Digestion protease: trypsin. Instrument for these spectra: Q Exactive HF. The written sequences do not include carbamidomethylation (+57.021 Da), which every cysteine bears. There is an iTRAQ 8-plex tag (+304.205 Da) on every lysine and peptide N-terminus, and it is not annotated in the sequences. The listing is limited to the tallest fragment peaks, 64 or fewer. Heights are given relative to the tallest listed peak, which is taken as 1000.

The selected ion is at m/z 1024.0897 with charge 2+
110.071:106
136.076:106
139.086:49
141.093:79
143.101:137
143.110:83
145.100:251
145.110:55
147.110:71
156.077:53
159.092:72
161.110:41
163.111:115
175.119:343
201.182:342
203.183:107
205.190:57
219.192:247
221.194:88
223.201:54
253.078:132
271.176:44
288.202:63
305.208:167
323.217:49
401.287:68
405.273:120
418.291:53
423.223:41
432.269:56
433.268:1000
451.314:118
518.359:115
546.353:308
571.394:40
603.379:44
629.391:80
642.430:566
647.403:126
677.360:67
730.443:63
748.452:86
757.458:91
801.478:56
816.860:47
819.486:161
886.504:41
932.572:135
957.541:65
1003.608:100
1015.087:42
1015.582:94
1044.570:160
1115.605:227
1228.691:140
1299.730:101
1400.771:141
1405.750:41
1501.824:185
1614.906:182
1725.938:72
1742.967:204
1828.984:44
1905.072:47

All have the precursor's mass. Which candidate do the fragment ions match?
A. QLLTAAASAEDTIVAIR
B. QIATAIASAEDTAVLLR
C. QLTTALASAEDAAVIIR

Answer C: QLTTALASAEDAAVIIR. The b and y ions that match come to 7 for A, 8 for B and 23 for C.

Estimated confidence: 99%
Ion assignments: 175.119 = y1 | 271.176 = y2-NH3 | 288.202 = y2 | 401.287 = y3 | 405.273 = a1 | 433.268 = b1 | 518.359 = a2 | 546.353 = b2 | 571.394 = y5 | 629.391 = b3-H2O | 642.430 = y6 | 647.403 = b3 | 730.443 = b4-H2O | 748.452 = b4 | 757.458 = y7 | 801.478 = b5-H2O | 819.486 = b5 | 886.504 = y8 | 932.572 = b6 | 957.541 = y9 | 1003.608 = b7 | 1015.087 = p-H2O²⁺ | 1015.582 = p-NH3²⁺ | 1044.570 = y10 | 1115.605 = y11 | 1228.691 = y12 | 1299.730 = y13 | 1400.771 = y14 | 1405.750 = b11 | 1501.824 = y15 | 1614.906 = y16